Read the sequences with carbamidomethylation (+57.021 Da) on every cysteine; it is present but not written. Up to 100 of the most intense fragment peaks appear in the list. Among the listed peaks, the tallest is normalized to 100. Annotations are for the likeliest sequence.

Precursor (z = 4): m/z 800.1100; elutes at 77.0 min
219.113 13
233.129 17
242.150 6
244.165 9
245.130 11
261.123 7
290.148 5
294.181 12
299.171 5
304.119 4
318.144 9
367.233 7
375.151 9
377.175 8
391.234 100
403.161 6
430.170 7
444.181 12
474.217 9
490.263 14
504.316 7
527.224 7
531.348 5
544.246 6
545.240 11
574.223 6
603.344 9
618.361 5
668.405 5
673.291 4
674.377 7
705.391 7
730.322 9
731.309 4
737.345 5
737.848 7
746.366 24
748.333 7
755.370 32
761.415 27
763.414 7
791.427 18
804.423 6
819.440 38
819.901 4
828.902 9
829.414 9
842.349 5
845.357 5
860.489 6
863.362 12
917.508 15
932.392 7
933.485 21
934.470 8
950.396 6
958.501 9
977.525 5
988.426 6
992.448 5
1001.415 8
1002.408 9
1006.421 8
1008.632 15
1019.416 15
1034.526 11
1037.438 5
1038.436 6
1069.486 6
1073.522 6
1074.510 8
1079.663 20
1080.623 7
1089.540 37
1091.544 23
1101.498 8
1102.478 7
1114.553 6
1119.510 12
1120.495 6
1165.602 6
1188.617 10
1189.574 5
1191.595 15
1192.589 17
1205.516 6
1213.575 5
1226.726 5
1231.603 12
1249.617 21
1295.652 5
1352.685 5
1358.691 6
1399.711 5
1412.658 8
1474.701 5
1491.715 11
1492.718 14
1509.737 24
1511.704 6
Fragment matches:
219.11	b2
233.13	internal-PY-28
245.13	internal-FP
261.12	internal-PY
290.15	b3
294.18	y2
318.14	internal-PYG
391.23	y3
403.16	internal-TWD
444.18	b5-17
504.32	y4
544.25	b6-18
545.24	b6-17
618.36	y5
705.39	y6
730.32	b7-18
731.31	b7-17
746.37	y15-18^2
748.33	b7
755.37	y15^2
819.44	y8
819.90	y16-18^2
828.90	y16^2
845.36	b8-18
863.36	b8
932.39	b9-18
933.49	y9
950.40	b9
1019.42	b10-18
1034.53	y10
1037.44	b10
1038.44	b10+i
1073.52	y11-18
1074.51	y11-17
1091.54	y11
1192.59	y12
1205.52	b11-18
1231.60	y13-18
1249.62	y13
1412.66	y14
1491.72	y15-18
1492.72	y15-17
1509.74	y15
Peptide candidates:
1. FAANGTWDSSWGSSSFPYGTGTNGGSNIPFK (prob. 0.99)
Modified residues: none
Monoisotopic mass: 3196.4163 Da
Explained intensity: 55%
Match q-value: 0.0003
Source protein: Outer membrane protein (PBR_0330, D8DXY1)
Position in protein: 352-382
Taxon: Segatella baroniae
Measured neutral mass: 3196.411 Da
Residues the ladder does not order: F1-A2, N4-W7, W11-S15, F30-K31

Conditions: Taxon: Segatella baroniae B14. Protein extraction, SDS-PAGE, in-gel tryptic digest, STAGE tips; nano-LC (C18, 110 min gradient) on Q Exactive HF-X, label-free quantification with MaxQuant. Sample details: strain: B14; material: cells; medium: M2-B. Proteolysis was carried out with trypsin. Fragmentation used: HCD.